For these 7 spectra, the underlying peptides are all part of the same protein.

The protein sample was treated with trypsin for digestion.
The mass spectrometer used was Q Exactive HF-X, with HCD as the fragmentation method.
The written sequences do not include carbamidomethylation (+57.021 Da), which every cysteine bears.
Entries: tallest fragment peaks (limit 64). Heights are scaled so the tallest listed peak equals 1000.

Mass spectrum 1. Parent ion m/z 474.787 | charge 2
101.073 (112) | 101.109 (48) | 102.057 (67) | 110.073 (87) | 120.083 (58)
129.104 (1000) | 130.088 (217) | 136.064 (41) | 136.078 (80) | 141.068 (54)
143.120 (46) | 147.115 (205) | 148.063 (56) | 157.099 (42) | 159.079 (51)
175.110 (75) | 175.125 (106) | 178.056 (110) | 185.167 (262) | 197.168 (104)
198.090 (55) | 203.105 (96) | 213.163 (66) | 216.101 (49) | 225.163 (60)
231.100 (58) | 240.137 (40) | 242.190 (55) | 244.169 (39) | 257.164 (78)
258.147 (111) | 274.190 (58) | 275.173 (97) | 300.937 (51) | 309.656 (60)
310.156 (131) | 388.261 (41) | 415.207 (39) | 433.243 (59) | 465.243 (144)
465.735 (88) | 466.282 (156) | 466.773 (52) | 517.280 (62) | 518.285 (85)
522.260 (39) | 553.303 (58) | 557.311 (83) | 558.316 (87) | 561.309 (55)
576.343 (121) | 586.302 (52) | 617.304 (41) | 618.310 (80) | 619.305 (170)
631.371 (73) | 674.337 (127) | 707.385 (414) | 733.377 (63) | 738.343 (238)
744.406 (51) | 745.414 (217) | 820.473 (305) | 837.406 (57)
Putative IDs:
1. KLMSTIQK | very high, 99%
Marked peaks:
101.07: imm(Q)
101.11: a1
129.10: y1-H2O
130.09: y1-NH3
147.12: y1
225.16: b2-NH3
242.19: b2
257.16: y2-H2O
258.15: y2-NH3
275.17: y2
388.26: y3
561.31: b5
576.34: y5
707.39: y6
820.47: y7

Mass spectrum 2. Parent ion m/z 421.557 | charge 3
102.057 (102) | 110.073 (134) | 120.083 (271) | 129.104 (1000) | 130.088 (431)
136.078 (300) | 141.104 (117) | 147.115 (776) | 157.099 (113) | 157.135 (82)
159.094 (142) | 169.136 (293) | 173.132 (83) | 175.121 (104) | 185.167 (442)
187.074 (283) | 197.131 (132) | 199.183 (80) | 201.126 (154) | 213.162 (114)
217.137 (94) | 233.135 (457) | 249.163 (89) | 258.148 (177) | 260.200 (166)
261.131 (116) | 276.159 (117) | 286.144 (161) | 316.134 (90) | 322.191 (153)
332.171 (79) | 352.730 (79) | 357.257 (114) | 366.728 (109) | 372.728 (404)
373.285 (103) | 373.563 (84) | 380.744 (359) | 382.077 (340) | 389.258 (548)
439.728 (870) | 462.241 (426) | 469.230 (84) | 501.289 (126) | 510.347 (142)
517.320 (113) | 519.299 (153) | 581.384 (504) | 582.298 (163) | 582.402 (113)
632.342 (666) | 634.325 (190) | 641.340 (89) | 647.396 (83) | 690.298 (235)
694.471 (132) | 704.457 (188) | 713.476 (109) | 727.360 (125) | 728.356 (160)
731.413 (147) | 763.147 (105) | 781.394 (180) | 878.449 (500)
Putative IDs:
1. VGEVPFDSERK | very high, 98%
Marked peaks:
102.06: imm(E)
120.08: imm(F)
129.10: a2
130.09: y1-NH3
147.12: y1
157.10: b2
258.15: a3
286.14: b3
439.73: y7(2+)
501.29: y4-H2O
519.30: y4
582.30: y10(2+)
634.33: y5
781.39: y6
878.45: y7
Probable co-eluting peptide: M(+15.99)LAHLLK/2 at m/z 421.26, with y2 260.20, b2 261.13, b3 332.17, y3 373.29, b4 469.23, y4 510.35, y5 581.38, y6 694.47

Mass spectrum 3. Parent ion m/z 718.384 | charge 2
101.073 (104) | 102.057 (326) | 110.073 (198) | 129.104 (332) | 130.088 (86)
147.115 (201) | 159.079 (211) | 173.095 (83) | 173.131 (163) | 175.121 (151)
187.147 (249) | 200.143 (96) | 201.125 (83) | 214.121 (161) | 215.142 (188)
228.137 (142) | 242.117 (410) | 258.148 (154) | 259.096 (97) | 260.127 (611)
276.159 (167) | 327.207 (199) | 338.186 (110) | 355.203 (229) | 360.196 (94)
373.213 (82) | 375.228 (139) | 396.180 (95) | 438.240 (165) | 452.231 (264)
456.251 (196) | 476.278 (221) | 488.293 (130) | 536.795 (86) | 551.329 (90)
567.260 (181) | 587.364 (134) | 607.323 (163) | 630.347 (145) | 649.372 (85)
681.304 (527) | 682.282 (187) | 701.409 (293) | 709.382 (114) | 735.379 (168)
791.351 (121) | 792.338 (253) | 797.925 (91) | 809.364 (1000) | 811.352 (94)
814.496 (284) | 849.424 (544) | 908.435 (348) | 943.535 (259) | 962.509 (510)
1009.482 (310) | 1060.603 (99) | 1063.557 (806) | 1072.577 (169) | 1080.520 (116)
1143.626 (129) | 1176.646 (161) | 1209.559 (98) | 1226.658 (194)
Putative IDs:
1. TGTLTLNQMTVEK | very high, 99%
Marked peaks:
101.07: imm(Q)
102.06: imm(E)
129.10: y1-H2O
130.09: y1-NH3
147.12: y1
159.08: b2
242.12: b3-H2O
258.15: y2-H2O
260.13: b3
276.16: y2
355.20: b4-H2O
373.21: b4
375.23: y3
456.25: b5-H2O
476.28: y4
607.32: y5
630.35: y11-H2O(2+)
709.38: precursor-H2O(2+)
735.38: y6
849.42: y7
962.51: y8
1063.56: y9
1176.65: y10
Probable co-eluting peptide: KPYVVNIEEATVQNDNYR/3 at m/z 718.03, with y1 175.12, y2 338.19, y3 452.23, b4 488.29, y4 567.26, b5 587.36, y5 681.30, b6 701.41, y6 809.36, b7 814.50, y7 908.44, b8 943.54, y8 1009.48, b9 1072.58, y9 1080.52, b10 1143.63, y10 1209.56

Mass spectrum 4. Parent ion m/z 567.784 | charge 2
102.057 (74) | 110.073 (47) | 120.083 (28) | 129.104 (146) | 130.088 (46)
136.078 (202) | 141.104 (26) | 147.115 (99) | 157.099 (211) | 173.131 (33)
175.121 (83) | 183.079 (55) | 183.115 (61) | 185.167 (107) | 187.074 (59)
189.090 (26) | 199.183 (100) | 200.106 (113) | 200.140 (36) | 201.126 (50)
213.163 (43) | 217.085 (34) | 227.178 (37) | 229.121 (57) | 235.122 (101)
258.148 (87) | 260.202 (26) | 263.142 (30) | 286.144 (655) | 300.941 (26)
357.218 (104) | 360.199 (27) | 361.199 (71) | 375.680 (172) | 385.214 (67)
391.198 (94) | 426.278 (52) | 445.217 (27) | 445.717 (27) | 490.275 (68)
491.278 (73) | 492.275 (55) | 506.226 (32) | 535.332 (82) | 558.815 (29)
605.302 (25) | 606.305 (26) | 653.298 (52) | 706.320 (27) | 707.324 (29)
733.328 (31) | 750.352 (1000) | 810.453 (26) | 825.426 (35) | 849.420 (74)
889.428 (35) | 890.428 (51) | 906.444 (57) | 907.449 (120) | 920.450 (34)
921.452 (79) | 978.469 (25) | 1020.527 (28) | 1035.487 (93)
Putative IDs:
1. VGEVPFDSER | very high, 99%
Marked peaks:
102.06: imm(E)
120.08: imm(F)
129.10: a2
157.10: b2
175.12: y1
187.07: int(GE)
189.09: int(SE-CO)
201.13: int(EV-CO)
217.09: int(SE)
229.12: int(EV)
258.15: a3
286.14: b3
357.22: a4
375.68: y6(2+)
385.21: b4
391.20: y3
506.23: y4
653.30: y5
733.33: y6-NH3
750.35: y6
849.42: y7
978.47: y8
1035.49: y9

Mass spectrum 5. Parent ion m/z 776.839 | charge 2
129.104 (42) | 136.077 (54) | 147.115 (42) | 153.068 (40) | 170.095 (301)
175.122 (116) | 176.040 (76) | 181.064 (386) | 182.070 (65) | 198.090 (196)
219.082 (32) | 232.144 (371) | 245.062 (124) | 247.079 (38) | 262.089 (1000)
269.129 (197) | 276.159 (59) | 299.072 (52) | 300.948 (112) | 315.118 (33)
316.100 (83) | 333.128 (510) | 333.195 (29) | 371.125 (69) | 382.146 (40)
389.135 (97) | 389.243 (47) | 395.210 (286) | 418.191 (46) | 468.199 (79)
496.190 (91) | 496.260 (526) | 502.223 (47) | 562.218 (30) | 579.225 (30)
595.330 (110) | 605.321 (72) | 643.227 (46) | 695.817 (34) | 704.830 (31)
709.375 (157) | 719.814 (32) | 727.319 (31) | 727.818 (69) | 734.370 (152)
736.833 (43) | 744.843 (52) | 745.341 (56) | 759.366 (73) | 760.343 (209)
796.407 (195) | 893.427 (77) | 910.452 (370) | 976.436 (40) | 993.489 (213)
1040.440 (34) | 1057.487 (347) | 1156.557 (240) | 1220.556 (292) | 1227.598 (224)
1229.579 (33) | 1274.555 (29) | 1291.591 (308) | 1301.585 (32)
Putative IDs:
1. NM(+15.99)AYM(+15.99)NSNVTYGR | very high, 99%
Marked peaks:
136.08: imm(Y)
175.12: y1
198.09: b2-CH4SO
219.08: int(M(+15.99)A)
232.14: y2
245.06: b2-NH3
262.09: b2
269.13: b3-CH4SO
315.12: b3-H2O
316.10: b3-NH3
333.13: b3
382.15: int(M(+15.99)AY)
395.21: y3
468.20: a4
496.19: b4
496.26: y4
595.33: y5
643.23: b5
709.38: y6
719.81: y12(2+)
744.84: precursor-CH4SO(2+)
745.34: precursor-CH4SO(2+) 13C
796.41: y7
893.43: y8-NH3
910.45: y8
993.49: y9-CH4SO
1057.49: y9
1156.56: y10-CH4SO
1220.56: y10
1227.60: y11-CH4SO
1274.56: y11-NH3
1291.59: y11

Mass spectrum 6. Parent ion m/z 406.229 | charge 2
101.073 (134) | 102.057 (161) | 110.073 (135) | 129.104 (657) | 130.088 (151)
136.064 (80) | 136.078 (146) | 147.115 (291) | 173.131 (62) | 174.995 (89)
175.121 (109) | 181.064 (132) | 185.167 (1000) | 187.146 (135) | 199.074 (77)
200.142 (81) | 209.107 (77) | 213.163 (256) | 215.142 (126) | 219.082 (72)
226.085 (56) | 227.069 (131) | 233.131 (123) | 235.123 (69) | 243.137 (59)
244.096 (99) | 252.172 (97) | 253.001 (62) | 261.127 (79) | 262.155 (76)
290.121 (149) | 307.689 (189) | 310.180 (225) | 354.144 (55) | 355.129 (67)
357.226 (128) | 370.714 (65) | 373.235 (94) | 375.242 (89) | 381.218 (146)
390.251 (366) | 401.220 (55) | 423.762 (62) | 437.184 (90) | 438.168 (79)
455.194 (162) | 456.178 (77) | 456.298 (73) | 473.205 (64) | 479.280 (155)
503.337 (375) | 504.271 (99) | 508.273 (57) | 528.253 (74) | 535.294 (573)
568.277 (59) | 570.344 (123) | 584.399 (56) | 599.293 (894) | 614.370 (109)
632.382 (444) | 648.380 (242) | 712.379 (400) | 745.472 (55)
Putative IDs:
1. VLAM(+15.99)AYK | very high, 99%
Marked peaks:
129.10: y1-H2O
130.09: y1-NH3
136.08: imm(Y)
147.12: y1
185.17: a2
213.16: b2
290.12: int(AM(+15.99)A)
310.18: y2
381.22: y3
528.25: y4
535.29: y5-CH4SO
599.29: y5
648.38: y6-CH4SO
712.38: y6
Probable co-eluting peptide: QDQTLEISRK/3 at m/z 406.56, with b2 244.10, y3 390.25, b4 473.21, y4 503.34, y5 632.38

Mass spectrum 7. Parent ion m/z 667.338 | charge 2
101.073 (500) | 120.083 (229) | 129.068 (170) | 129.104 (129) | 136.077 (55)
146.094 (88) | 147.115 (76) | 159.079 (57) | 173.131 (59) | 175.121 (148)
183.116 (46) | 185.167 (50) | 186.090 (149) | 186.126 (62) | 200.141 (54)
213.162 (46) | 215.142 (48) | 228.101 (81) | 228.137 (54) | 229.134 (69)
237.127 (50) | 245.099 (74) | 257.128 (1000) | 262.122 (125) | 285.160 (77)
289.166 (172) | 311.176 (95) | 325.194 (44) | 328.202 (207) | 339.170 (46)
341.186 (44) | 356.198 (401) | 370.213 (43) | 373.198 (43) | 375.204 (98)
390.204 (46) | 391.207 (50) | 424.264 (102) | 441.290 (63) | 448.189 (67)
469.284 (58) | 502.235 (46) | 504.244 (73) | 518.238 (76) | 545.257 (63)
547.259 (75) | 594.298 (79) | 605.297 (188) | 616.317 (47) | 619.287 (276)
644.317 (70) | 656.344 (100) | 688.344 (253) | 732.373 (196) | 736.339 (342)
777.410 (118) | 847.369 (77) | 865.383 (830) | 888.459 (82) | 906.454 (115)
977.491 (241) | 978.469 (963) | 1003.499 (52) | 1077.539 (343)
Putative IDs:
1. AGQVIEMTEAER | high, 90%
Marked peaks:
101.07: a2
129.07: b2
175.12: y1
185.17: int(VI-CO)
186.09: int(GQ)
200.14: int(QV-CO)
213.16: int(VI)
228.14: int(QV)
229.13: a3
257.13: b3
285.16: int(GQV)
328.20: a4
339.17: b4-NH3
356.20: b4
375.20: y3
441.29: a5
469.28: b5
504.24: y4
594.30: y10-H2O(2+)
605.30: y5
736.34: y6
847.37: y7-H2O
865.38: y7
978.47: y8
1077.54: y9

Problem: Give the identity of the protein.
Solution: P-type Ca(2+) transporter (RAK27_10050, A0AAW9K9P9, Carnobacterium maltaromaticum).

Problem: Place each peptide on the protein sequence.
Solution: NMAYMNSNVTYGR (197-209), TGTLTLNQMTVEK (334-346), VGEVPFDSER (414-423), VGEVPFDSERK (414-424), KLMSTIQK (424-431), AGQVIEMTEAER (458-469), VLAMAYK (486-492).

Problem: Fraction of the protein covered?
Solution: The sequence coverage is 63 of 888 residues, equal to 7%.